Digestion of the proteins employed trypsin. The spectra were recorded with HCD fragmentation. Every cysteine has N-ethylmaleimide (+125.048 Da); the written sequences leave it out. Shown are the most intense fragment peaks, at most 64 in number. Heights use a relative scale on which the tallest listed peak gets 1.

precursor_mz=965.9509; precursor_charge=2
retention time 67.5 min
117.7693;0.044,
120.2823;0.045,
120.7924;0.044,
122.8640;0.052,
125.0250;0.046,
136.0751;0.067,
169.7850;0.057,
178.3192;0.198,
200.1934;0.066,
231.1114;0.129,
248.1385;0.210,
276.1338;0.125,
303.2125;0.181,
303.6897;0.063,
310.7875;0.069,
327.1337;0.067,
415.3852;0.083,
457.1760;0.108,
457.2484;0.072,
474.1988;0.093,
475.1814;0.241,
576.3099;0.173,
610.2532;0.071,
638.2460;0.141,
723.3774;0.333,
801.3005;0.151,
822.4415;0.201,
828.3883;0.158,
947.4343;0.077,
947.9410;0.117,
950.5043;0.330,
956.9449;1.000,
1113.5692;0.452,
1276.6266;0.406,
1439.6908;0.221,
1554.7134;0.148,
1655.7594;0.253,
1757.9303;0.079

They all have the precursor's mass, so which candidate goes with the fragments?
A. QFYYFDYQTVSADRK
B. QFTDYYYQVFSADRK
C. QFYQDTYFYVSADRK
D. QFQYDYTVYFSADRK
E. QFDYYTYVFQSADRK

QFTDYYYQVFSADRK, listed as B. b and y ion matches: 5 for A, 12 for B, 5 for C, 6 for D and 7 for E.

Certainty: very high
Assignments: 136.0751 (immonium Y), 248.1385 (a2+), 276.1338 (b2+), 303.2125 (y2+), 327.1337 (YY internal), 474.1988 (b4-H2O+), 475.1814 (b4-NH3+), 576.3099 (y5+), 638.2460 (b5-NH3+), 723.3774 (y6+), 801.3005 (b6-NH3+), 822.4415 (y7+), 828.3883 (y13++), 950.5043 (y8+), 956.9449 (prec-H2O++), 1113.5692 (y9+), 1276.6266 (y10+), 1439.6908 (y11+), 1554.7134 (y12+), 1655.7594 (y13+)